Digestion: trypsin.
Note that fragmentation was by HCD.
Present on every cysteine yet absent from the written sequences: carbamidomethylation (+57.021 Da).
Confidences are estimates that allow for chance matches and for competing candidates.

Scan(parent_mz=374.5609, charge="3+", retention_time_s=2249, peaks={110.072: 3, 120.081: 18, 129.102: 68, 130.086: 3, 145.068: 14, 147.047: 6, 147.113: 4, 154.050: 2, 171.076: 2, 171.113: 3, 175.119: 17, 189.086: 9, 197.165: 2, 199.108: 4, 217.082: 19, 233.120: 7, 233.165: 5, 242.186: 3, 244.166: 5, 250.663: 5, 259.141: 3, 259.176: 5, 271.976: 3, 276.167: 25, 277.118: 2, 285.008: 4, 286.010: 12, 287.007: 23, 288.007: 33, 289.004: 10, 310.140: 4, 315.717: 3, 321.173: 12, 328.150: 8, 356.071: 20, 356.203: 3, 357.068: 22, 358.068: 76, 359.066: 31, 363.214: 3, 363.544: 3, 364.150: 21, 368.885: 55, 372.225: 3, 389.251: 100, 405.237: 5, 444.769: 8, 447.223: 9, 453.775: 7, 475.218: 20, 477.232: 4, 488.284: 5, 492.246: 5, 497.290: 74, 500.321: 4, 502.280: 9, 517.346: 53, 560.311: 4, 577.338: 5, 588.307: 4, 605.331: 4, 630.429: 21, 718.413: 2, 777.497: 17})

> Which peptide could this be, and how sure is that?
KSQ[Deamidated]FLIKTR - 0.99

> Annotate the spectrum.
120.081 = immonium F; 175.119 = y1+; 189.086 = SQ[Deamidated]-CO internal; 199.108 = b2-NH3+; 217.082 = SQ[Deamidated] internal; 242.186 = IK internal; 250.663 = y4-NH3++; 259.141 = y2-NH3+; 259.176 = y4++; 276.167 = y2+; 277.118 = Q[Deamidated]F internal; 315.717 = y5++; 328.150 = b3-NH3+; 364.150 = SQ[Deamidated]F internal; 368.885 = precursor-NH3+++; 389.251 = y6++; 444.769 = y7-H2O++; 453.775 = y7++; 475.218 = b4-NH3+; 477.232 = SQ[Deamidated]FL internal; 488.284 = y8-H2O++; 492.246 = b4+; 497.290 = y8++; 500.321 = y4-NH3+; 517.346 = y4+; 577.338 = a5+; 588.307 = b5-NH3+; 605.331 = b5+; 630.429 = y5+; 718.413 = b6+; 777.497 = y6+

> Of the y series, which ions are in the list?
y1, y2, y4, y5, y6, y7 and y8.